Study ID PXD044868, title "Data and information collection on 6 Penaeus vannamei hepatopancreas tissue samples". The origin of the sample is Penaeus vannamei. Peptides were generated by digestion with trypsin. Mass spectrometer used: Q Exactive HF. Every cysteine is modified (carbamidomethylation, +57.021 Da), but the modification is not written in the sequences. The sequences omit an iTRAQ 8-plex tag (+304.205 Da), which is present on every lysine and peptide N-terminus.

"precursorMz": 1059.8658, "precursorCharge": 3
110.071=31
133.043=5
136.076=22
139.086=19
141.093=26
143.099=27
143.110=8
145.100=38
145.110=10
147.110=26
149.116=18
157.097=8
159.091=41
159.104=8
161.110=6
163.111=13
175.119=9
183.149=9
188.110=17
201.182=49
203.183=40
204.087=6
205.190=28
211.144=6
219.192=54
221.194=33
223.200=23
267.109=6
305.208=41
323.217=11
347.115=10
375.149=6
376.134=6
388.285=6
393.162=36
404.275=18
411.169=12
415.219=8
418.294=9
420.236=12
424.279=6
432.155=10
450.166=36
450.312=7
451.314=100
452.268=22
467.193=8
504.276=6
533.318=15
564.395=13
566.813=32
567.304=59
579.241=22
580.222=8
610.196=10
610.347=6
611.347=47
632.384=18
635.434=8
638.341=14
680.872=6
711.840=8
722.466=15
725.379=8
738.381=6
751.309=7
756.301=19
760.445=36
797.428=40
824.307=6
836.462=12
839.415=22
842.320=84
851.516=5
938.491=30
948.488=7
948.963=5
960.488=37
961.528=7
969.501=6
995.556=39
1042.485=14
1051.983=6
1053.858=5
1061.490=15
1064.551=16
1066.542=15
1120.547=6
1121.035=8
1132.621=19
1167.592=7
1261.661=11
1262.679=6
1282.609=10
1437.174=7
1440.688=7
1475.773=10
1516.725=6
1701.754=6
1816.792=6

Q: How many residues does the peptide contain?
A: 25 amino acid residues.

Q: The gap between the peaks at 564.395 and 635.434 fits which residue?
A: The match is alanine (A): gap 71.039, residue mass 71.037.

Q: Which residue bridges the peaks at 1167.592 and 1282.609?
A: Delta = 115.017; match: aspartate (D) (residue mass 115.027).

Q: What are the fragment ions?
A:
  110.071 immonium H
  136.076 immonium Y
  375.149 int. TDTG
  424.279 a1
  451.314 y1
  564.395 y2
  566.813 y8^2+
  567.304 b2
  610.347 a3
  635.434 y3
  638.341 b3
  680.872 y10^2+
  722.466 y4
  725.379 b4
  738.381 y11^2+
  839.415 b5
  851.516 y5
  938.491 b6
  948.488 y15^2+
  995.556 y7
  1053.858 precursor-H2O^3+
  1066.542 b8
  1120.547 y19^2+
  1132.621 y8
  1167.592 b9
  1261.661 y9
  1282.609 b10
  1440.688 b12
  1475.773 y11

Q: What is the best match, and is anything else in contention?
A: FDASNVGATDTGYVDVEHGSESALK 0.99